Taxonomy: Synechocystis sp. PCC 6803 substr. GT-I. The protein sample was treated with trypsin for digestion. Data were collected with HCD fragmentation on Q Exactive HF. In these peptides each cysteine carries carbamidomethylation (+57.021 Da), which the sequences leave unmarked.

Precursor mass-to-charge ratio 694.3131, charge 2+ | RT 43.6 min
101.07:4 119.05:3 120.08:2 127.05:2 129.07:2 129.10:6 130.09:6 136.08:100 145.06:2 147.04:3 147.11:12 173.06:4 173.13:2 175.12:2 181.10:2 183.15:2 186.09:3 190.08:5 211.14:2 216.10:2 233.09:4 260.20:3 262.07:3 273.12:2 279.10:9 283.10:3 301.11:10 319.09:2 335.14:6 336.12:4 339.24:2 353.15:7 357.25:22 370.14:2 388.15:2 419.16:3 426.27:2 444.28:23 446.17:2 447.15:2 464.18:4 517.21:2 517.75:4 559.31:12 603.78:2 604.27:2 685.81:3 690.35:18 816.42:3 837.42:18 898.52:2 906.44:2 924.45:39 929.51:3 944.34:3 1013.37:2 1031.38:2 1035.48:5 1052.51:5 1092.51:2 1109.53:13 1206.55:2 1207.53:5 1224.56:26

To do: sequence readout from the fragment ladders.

The precursor ion at m/z 694.3131 carries charge 2+, so its neutral mass is 1386.612 Da.

y ladder as read from the C-terminus, with water plus a proton (19.018) as the base:
y1 147.11: +128.09 = K
y2 260.20: +113.09 = L/I
y3 357.25: +97.05 = P
y4 444.28: +87.03 = S
y5 559.31: +115.03 = D
y6 690.35: +131.04 = M
y7 837.42: +147.07 = F
y8 924.45: +87.03 = S
y9 1052.51: +128.06 = Q
y10 1109.53: +57.02 = G
y11 1224.56: +115.03 = possibly D
Subtract the last y ion from the whole peptide (MH+): 163.06 = Y

For the b series, read from the N-terminus and start from a proton (1.007):
b2 279.10: +278.09 = a gap that fits D + Y, or F + M, or M + M(+15.99) (order open)
b3 336.12: +57.02 = G
b4 464.18: +128.06 = Q
b(n) 944.34: +480.16 = a gap of unknown composition
b(n) 1031.38: +87.04 = S
Final b -> MH+ less water: 338.23 = a gap of unknown composition

Together the steps give Y[115.03]GQSFMDSPLK, with each open stretch written as its mass. L is written for L/I.

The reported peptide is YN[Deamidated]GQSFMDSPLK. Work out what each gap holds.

The gap of 115.03 is N[Deamidated], calculated 115.027.
Its calculated mass is 1386.613 Da, and the precursor gives 1386.612.

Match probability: 0.99
Peak identities: y1 +K (147.11) | y2 +L (260.20) | y3 +P (357.25) | y4 +S (444.28) | y5 +D (559.31) | y6 +M (690.35) | y7 +F (837.42) | y8 +S (924.45) | y9 +Q (1052.51) | y10 +G (1109.53) | y11 +N[Deamidated] (1224.56) | b2 +YN[Deamidated] (279.10) | b3 +G (336.12) | b4 +Q (464.18) | b8 (944.34) | b9 +S (1031.38) | y1-H2O (129.10) | y1-NH3 (130.09) | y3-H2O (339.24) | y4-H2O (426.27) | y8-H2O (906.44) | y9-NH3 (1035.48) | y9-H2O++ (517.75) | y10-NH3 (1092.51) | y11-H2O (1206.55) | y11-NH3 (1207.53) | y11-H2O++ (603.78) | y11-NH3++ (604.27) | b2-NH3 (262.07) | b3-NH3 (319.09) | b4-H2O (446.17) | b4-NH3 (447.15) | b9-H2O (1013.37) | p-NH3++ (685.81) | internal-N[Deamidated]G-CO (145.06) | internal-N[Deamidated]G (173.06) | internal-PL-CO (183.15) | internal-GQ (186.09) | internal-PL (211.14) | internal-QS (216.10) | internal-GQS (273.12) | internal-N[Deamidated]GQ (301.11) | internal-N[Deamidated]GQS (388.15) | immonium Q (101.07) | immonium F (120.08) | immonium Y (136.08)